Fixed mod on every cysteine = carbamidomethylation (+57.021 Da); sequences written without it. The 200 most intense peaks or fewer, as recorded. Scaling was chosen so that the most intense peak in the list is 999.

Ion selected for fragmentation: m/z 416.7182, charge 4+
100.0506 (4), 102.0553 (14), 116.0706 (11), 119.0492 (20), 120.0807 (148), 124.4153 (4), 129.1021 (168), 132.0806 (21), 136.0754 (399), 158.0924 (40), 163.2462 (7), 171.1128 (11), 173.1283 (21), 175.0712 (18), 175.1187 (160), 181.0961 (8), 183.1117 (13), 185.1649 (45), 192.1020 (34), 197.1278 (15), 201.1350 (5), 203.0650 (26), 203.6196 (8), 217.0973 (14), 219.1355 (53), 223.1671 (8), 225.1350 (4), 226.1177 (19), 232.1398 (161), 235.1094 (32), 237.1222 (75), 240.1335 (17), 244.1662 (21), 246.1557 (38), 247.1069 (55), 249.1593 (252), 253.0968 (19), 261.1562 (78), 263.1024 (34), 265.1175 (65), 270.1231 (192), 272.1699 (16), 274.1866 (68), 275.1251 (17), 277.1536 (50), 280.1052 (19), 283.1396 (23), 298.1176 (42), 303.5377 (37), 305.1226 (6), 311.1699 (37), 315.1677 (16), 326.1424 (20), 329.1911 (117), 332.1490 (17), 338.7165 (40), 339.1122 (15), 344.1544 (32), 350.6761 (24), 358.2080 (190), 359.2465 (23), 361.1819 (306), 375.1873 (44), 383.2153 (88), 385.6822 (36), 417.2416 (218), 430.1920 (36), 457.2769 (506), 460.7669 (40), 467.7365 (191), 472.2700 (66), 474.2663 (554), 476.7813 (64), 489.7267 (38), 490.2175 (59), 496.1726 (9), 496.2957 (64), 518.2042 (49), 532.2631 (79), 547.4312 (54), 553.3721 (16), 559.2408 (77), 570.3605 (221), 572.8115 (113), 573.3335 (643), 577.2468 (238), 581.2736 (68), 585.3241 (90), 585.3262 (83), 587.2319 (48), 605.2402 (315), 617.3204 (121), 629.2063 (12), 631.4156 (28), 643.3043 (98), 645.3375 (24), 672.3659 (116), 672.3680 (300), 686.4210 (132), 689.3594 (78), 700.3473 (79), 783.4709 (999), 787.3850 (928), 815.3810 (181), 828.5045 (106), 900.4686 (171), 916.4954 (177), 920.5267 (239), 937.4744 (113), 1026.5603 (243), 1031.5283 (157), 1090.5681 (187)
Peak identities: 175.1187 is y1, 232.1398 is y2, 361.1819 is y3, 181.0961 is y3++, 474.2663 is y4, 573.3335 is y5, 686.4210 is y6, 783.4709 is y7, 920.5267 is y8, 460.7669 is y8++, 277.1536 is b2, 489.7267 is b9++, 158.0924 is y1-NH3, 344.1544 is y3-NH3, 249.1593 is a2, 102.0553 is immonium E, 136.0754 is immonium Y
Putative peptide: YLSDAGHHPIVLEGR (prob. 0.99)
Modifications: none; Molecular formula: C74H114N22O22; Source protein: Phytoene dehydrogenase (PDS, Q6J213); Protein's organism: Chlamydomonas reinhardtii; Order not fixed by the main ion series: Y1-L2, S3-H7

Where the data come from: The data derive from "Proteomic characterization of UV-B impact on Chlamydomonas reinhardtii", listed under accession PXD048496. Sample organism: Chlamydomonas reinhardtii. Peptides were generated by digestion with trypsin. MS used: Q Exactive HF.